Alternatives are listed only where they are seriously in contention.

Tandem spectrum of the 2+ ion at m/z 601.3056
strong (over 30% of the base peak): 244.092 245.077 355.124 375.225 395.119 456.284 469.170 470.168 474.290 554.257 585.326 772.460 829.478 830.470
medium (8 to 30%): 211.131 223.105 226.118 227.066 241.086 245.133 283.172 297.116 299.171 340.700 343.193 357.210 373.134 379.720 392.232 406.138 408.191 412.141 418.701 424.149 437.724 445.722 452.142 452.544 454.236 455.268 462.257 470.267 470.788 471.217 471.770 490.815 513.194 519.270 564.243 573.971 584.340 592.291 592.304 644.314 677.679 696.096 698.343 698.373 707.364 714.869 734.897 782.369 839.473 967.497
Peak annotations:
b2-18	227.066
int DQ	244.092
b2	245.077
int GIQ	299.171
b3-18	355.124
y3-18	357.210
b3	373.134
y3	375.225
b4-18	412.141
y4-18	456.284
b5-18	469.170
y9-18^2	470.267
y4	474.290
y5-18	584.340
y5-17	585.326
prec-18^2	592.304
y7	772.460
y8	829.478
Plausible peptides:
#1 EDQGGIQVDKL, 99%
Modifications: none
Mass error: -1.6 ppm
Intensity explained: 47%
Bond coverage: 5 of 10
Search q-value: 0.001
Source protein: Uncharacterized protein LOC101498325 (LOC101498325, A0A3Q7XRS6)
Location: 36-46
Protein's organism: Cicer arietinum
Measured neutral mass: 1200.597 Da
Peptide ends: one end was not made by the enzyme

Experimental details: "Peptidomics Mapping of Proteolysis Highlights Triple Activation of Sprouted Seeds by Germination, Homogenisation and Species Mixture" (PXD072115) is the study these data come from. Mass spectrometer: timsTOF Pro.